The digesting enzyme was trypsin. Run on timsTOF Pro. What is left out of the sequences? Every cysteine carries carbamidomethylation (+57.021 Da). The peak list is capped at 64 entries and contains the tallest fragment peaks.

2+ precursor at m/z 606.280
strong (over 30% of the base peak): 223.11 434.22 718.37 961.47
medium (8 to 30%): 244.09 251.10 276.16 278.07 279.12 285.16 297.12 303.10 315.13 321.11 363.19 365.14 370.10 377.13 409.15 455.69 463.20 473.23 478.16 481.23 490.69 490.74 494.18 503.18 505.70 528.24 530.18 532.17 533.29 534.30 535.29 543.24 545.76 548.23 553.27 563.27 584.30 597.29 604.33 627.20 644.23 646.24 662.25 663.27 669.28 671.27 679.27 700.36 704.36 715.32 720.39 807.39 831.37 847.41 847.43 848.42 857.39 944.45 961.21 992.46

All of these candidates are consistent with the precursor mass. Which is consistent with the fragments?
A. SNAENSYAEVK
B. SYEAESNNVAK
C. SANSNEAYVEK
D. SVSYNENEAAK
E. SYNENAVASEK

Candidate E: SYNENAVASEK. The counts of b and y ions that match are 0 for A, 3 for B, 1 for C, 0 for D and 13 for E.

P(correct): 0.99
Explained peaks: 223.11 a(2), 244.09 int NE, 251.10 b(2), 276.16 y(2), 297.12 int ENA-H2O, 315.13 int ENA, 363.19 y(3), 365.14 b(3), 434.22 y(4), 481.23 y(9)++, 494.18 b(4), 533.29 y(5), 604.33 y(6), 662.25 b(6)-NH3, 679.27 b(6), 700.36 y(7)-H2O, 718.37 y(7), 831.37 b(8)-H2O, 847.41 y(8), 961.47 y(9)